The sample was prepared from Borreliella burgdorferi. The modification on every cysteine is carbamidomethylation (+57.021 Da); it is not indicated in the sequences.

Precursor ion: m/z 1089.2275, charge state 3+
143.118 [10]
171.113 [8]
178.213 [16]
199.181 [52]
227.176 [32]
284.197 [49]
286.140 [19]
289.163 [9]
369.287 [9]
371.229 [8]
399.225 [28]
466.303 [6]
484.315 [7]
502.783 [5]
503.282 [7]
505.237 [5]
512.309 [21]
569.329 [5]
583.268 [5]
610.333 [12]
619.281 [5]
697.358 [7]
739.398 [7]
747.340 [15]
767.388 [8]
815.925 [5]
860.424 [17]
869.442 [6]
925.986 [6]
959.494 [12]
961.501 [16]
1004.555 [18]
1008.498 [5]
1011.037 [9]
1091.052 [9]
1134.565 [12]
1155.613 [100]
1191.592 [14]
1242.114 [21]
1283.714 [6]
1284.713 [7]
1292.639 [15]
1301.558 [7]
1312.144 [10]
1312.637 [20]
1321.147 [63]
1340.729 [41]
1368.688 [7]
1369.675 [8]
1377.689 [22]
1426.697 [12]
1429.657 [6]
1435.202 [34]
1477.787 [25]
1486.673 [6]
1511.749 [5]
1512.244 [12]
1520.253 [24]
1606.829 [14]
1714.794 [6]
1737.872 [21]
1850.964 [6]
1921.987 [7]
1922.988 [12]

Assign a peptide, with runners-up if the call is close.
IIGIDLGTTNSCVAIMEHGKPVVIQNSEGGR (almost certain, 99%)

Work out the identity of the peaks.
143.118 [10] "internal-IG-CO"
171.113 [8] "internal-IG"
178.213 [16] "?"
199.181 [52] "a2"
227.176 [32] "b2"
284.197 [49] "b3"
286.140 [19] "internal-GID"
289.163 [9] "y3"
369.287 [9] "?"
371.229 [8] "?"
399.225 [28] "internal-IGID"
466.303 [6] "?"
484.315 [7] "a5"
502.783 [5] "?"
503.282 [7] "?"
505.237 [5] "y5"
512.309 [21] "b5"
569.329 [5] "?"
583.268 [5] "?"
610.333 [12] "?"
619.281 [5] "y6"
697.358 [7] "?"
739.398 [7] "y14^2"
747.340 [15] "y7"
767.388 [8] "?"
815.925 [5] "?"
860.424 [17] "y8"
869.442 [6] "y16^2"
925.986 [6] "y17^2"
959.494 [12] "y9"
961.501 [16] "y18^2"
1004.555 [18] "?"
1008.498 [5] "?"
1011.037 [9] "y19^2"
1091.052 [9] "y20^2"
1134.565 [12] "y21^2"
1155.613 [100] "y11"
1191.592 [14] "y22^2"
1242.114 [21] "y23^2"
1283.714 [6] "y12"
1284.713 [7] "y12 isotope"
1292.639 [15] "y24^2"
1301.558 [7] "?"
1312.144 [10] "y25-H2O^2"
1312.637 [20] "y25-NH3^2"
1321.147 [63] "y25^2"
1340.729 [41] "y13"
1368.688 [7] "y26-H2O^2"
1369.675 [8] "?"
1377.689 [22] "y26^2"
1426.697 [12] "y27-NH3^2"
1429.657 [6] "?"
1435.202 [34] "y27^2"
1477.787 [25] "y14"
1486.673 [6] "?"
1511.749 [5] "?"
1512.244 [12] "?"
1520.253 [24] "y29^2"
1606.829 [14] "y15"
1714.794 [6] "?"
1737.872 [21] "y16"
1850.964 [6] "y17"
1921.987 [7] "y18"
1922.988 [12] "y18 isotope"

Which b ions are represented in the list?
b2, b3 and b5.